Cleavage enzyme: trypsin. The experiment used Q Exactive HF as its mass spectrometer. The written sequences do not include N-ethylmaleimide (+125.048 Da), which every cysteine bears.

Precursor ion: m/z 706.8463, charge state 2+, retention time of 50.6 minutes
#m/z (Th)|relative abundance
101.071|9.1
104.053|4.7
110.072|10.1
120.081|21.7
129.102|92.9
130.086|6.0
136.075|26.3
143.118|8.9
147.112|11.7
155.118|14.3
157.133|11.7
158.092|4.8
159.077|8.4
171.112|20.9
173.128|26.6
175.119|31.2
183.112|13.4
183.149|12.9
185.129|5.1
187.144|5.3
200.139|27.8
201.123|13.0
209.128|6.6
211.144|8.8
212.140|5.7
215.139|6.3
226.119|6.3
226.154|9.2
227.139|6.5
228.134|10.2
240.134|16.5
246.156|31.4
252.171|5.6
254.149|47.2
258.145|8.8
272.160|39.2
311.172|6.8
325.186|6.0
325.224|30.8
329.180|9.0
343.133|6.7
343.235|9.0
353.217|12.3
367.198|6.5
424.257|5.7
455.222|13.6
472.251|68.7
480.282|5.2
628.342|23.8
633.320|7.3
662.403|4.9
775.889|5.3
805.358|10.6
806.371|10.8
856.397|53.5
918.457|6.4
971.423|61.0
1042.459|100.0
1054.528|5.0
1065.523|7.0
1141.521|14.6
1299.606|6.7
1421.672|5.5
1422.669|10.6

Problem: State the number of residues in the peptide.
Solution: Residue count: 13.

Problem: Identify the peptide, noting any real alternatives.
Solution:
#1 LGTVADCGVPEAR (99%)

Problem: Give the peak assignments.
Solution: {"y1": 175.119, "y2": 246.156, "y4": 472.251, "y6": 628.342, "y7": 856.397, "y8": 971.423, "y9": 1042.459, "y10": 1141.521, "y12": 1299.606, "b2": 171.112, "b3": 272.160, "y1-NH3": 158.092, "y4-NH3": 455.222, "b3-H2O": 254.149, "b4-H2O": 353.217, "b5-H2O": 424.257, "a2": 143.118, "int. GT": 159.077, "int. TV-CO": 173.128, "int. TV-H2O": 183.112, "int. TV": 201.123, "int. GTV-H2O": 240.134, "int. GTV": 258.145, "int. GTVA": 329.180}

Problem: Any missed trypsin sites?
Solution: No missed sites.

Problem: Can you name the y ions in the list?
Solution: y1, y2, y4, y6, y7, y8, y9, y10 and y12.

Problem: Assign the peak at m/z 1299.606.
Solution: mz=1299.606; ion=y12; description=the last 12 residues (GTVADCGVPEAR), charge 1+

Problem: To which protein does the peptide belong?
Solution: Succinate-semialdehyde dehydrogenase, mitochondrial (Aldh5a1, P51650), residues 75 to 87.